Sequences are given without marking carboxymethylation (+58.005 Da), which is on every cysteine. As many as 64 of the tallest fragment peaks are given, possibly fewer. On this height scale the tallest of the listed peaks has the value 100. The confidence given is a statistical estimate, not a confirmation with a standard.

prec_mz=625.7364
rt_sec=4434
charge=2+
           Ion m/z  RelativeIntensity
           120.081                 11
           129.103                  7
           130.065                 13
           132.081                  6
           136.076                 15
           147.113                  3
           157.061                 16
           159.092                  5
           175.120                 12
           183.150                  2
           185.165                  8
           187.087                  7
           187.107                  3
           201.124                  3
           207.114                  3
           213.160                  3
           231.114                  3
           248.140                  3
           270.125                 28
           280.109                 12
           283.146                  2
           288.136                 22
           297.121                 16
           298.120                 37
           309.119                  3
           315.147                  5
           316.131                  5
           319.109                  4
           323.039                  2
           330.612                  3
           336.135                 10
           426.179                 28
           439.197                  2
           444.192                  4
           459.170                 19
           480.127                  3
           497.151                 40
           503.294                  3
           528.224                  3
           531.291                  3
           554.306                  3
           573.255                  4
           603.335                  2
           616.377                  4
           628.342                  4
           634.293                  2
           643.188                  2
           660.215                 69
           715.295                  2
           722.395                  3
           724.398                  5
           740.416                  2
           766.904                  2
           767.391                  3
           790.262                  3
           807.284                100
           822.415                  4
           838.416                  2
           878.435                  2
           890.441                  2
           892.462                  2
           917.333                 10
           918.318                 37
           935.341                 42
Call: EWQFYCCR
How sure: high
PTMs: only the fixed ones | Theoretical neutral mass: 1249.4532 Da | Error: +4.0 ppm | Intensity explained: 67% | Neutral mass: 1249.458 Da | Stretches of unproven order: E1-W2
Identified fragments: 120.081 -> imm. F | 136.076 -> imm. Y | 159.092 -> imm. W | 175.120 -> y1 | 288.136 -> a2 | 298.120 -> b2-H2O | 315.147 -> int. WQ | 316.131 -> b2 | 319.109 -> y2-NH3 | 323.039 -> int. CC | 330.612 -> y4 2+ | 336.135 -> y2 | 426.179 -> b3-H2O | 439.197 -> int. QFY | 444.192 -> b3 | 480.127 -> y3-NH3 | 497.151 -> y3 | 643.188 -> y4-NH3 | 660.215 -> y4 | 790.262 -> y5-NH3 | 807.284 -> y5 | 918.318 -> y6-NH3 | 935.341 -> y6

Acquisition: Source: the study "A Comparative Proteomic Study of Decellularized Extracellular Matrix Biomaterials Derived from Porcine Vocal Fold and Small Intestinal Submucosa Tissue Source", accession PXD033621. Organism(s): Sus scrofa. The sample: material: vocal fold; treatment: decellularized. Cleaved with trypsin. Mass spectrometer: Orbitrap Fusion.